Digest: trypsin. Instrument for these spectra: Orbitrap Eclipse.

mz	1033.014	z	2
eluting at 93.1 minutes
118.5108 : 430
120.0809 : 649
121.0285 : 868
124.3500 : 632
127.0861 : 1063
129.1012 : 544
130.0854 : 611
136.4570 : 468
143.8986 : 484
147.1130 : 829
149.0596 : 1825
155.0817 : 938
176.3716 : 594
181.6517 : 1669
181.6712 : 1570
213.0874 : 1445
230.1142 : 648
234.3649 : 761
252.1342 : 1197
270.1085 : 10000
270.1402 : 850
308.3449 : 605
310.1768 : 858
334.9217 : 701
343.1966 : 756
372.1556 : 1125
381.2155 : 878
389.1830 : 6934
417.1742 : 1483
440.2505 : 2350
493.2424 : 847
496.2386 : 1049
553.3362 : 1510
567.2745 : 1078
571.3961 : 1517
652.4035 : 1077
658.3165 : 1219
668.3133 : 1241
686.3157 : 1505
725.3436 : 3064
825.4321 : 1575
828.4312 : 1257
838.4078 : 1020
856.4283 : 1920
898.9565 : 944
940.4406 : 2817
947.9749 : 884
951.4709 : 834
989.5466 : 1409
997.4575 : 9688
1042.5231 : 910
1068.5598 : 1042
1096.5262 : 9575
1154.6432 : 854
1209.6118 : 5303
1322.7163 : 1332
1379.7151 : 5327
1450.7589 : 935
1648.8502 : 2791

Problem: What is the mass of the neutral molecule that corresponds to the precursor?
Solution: From (m/z − 1.00728) × 2 we get 2064.013 Da.

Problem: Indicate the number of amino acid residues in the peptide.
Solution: Residues: 21.

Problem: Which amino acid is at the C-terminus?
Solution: K = lysine.

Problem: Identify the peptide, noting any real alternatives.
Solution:
* GPDFPTAGLIVGSQGTADAYK | 99%

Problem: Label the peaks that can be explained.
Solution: 147.11 [y1]; 310.18 [y2]; 381.22 [y3]; 496.24 [y4]; 567.27 [y5]; 668.31 [y6]; 725.34 [y7]; 940.44 [y9]; 997.46 [y10]; 1096.53 [y11]; 1209.61 [y12]; 1322.72 [y13]; 1379.72 [y14]; 1450.76 [y15]; 1648.85 [y17]; 155.08 [b2]; 270.11 [b3]; 417.17 [b4]; 686.32 [b7]; 856.43 [b9]; 1068.56 [b11]; 129.10 [y1-H2O]; 130.09 [y1-NH3]; 838.41 [b9-H2O]; 127.09 [a2]; 389.18 [a4]; 658.32 [a7]; 213.09 [int. PD]; 230.11 [int. TAG]; 343.20 [int. TAGL]; 440.25 [int. PTAGL]; 553.34 [int. PTAGLI]; 120.08 [imm(F)]

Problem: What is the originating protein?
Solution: DNA gyrase subunit A (gyrA, P9WG47), residues 225 to 245.

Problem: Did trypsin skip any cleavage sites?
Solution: There are none.

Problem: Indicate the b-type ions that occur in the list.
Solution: b2, b3, b4, b7, b9 and b11.

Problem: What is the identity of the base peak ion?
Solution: The annotation at m/z 270.1085 is b3, which stands for the first 3 residues (GPD), charge 1+.